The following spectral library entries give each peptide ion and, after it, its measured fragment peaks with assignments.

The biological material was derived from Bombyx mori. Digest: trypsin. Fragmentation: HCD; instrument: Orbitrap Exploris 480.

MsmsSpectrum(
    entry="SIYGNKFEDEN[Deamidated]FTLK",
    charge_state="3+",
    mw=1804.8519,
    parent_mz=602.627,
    peakList=[(158.093, 4), (159.093, 4), (171.114, 4), (171.150, 4), (173.130, 100, "a2"), (175.120, 16), (186.125, 4), (187.146, 8), (200.105, 7), (201.125, 31, "b2"), (215.142, 4), (219.151, 25), (221.094, 4), (226.120, 8), (229.119, 4), (233.166, 4), (242.152, 4), (247.146, 17), (255.147, 15), (260.199, 9, "y2"), (272.174, 10), (283.143, 6), (338.185, 9), (361.247, 6, "y3"), (385.259, 6), (407.704, 4), (427.269, 5), (443.222, 7), (456.297, 19), (478.742, 4), (508.317, 10, "y4"), (527.334, 45), (556.316, 4), (592.303, 3), (623.349, 5, "y5"), (626.403, 53), (672.447, 3), (682.317, 7), (685.357, 8), (694.325, 4), (714.298, 4), (725.473, 23), (752.390, 4, "y6"), (801.490, 7), (803.380, 3, "y13^2"), (803.885, 4, "y13^2+i"), (814.400, 24), (829.390, 11), (836.508, 4), (841.395, 4), (853.535, 8), (867.423, 7, "y7"), (868.412, 4), (885.438, 27), (906.430, 4), (928.462, 14), (940.461, 6), (945.461, 4), (956.475, 15), (973.508, 4), (977.466, 9), (996.458, 6, "y8"), (1084.535, 16), (1143.533, 9, "y9")]
)
How sure: almost certain

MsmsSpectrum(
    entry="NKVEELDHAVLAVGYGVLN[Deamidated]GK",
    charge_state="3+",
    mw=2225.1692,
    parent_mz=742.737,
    peakList=[(159.093, 10), (171.114, 18, "AV internal"), (175.121, 18), (183.114, 9), (184.109, 19), (185.166, 10), (193.098, 30, "GY-CO internal"), (198.125, 13), (201.125, 11), (204.136, 52, "y2"), (207.114, 19), (209.093, 42), (221.092, 15, "GY internal"), (226.120, 43, "b2-NH3"), (227.177, 12), (228.137, 12, "AVG internal"), (235.107, 9), (243.147, 34, "b2"), (261.159, 11), (278.116, 19, "GYG internal"), (319.163, 75, "y3"), (342.217, 27, "b3"), (377.188, 9, "VGYG internal"), (414.240, 10, "y4-H2O"), (432.250, 42, "y4"), (469.245, 17), (474.727, 14, "b8-NH3^2"), (483.244, 51, "b8^2"), (504.764, 16), (510.248, 12, "b9-NH3^2"), (518.761, 61, "b9^2"), (523.266, 15), (548.282, 9), (554.296, 12), (568.294, 29, "b10^2"), (580.288, 73), (588.344, 22, "y6"), (624.836, 16, "b11^2"), (660.363, 25, "b12^2"), (695.306, 13), (723.338, 9), (724.360, 11), (725.375, 12), (751.402, 14, "y7"), (794.374, 28), (800.375, 100), (808.425, 56, "y8"), (828.418, 24, "b7"), (893.446, 17), (907.491, 35, "y9"), (913.456, 12), (970.482, 28), (978.528, 41, "y10"), (992.516, 9), (1006.529, 12), (1036.511, 8, "b9"), (1077.554, 17), (1091.618, 31, "y11"), (1094.539, 13), (1135.583, 9, "b10"), (1190.688, 16, "y12"), (1230.593, 9), (1261.727, 10, "y13"), (1314.622, 9)]
)
How sure: almost certain